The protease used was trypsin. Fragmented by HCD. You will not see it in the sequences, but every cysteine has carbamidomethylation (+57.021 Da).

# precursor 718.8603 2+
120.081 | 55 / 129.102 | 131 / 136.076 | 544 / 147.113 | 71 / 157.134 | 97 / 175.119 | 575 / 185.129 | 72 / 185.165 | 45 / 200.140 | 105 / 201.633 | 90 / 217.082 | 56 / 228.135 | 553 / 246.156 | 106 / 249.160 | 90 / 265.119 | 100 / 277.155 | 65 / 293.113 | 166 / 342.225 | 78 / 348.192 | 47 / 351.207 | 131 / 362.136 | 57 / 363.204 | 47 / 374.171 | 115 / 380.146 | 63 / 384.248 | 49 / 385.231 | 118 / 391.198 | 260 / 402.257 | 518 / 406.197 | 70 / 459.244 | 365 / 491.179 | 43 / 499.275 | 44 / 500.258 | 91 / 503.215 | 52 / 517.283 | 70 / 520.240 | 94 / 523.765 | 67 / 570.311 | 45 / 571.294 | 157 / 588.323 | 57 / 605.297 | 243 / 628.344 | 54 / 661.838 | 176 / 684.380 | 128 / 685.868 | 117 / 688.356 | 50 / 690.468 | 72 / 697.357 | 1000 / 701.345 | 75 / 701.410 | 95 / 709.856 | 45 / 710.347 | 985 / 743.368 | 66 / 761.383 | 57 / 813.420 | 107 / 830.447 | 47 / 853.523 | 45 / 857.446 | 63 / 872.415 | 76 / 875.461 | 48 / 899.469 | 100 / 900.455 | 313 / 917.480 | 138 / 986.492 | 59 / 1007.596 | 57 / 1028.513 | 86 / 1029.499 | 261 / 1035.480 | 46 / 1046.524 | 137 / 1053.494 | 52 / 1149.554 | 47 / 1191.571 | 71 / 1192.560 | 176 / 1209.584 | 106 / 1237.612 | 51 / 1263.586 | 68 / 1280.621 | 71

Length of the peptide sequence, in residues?
The peptide is 12 residues long.

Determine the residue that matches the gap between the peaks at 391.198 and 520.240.
It works out to 129.042, which fits glutamate (E) (residue mass 129.043).

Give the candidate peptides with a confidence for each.
(carb)-ALYESELADARR (confidence 0.99)

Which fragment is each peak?
136.076 -> Y immonium; 157.134 -> int(LA-CO); 175.119 -> y1; 185.129 -> int(LA); 200.140 -> a2; 217.082 -> int(ES); 228.135 -> b2; 249.160 -> int(LY-CO); 265.119 -> int(YE-CO); 277.155 -> int(LY); 293.113 -> int(YE); 351.207 -> y6++; 362.136 -> int(YES-H2O); 363.204 -> a3; 380.146 -> int(YES); 384.248 -> y3-H2O; 385.231 -> y3-NH3; 391.198 -> b3; 402.257 -> y3; 406.197 -> int(LYE); 459.244 -> y8++; 499.275 -> y4-H2O; 500.258 -> y4-NH3; 517.283 -> y4; 520.240 -> b4; 523.765 -> y9++; 570.311 -> y5-H2O; 571.294 -> y5-NH3; 588.323 -> y5; 605.297 -> y10++; 661.838 -> y11++; 684.380 -> y6-NH3; 701.410 -> y6; 709.856 -> prec-H2O++; 710.347 -> prec-NH3++; 813.420 -> y7-NH3; 830.447 -> y7; 899.469 -> y8-H2O; 900.455 -> y8-NH3; 917.480 -> y8; 1028.513 -> y9-H2O; 1029.499 -> y9-NH3; 1046.524 -> y9; 1191.571 -> y10-H2O; 1192.560 -> y10-NH3; 1209.584 -> y10

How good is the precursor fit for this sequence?
Theoretical m/z = 718.8601, thus error = +0.3 ppm.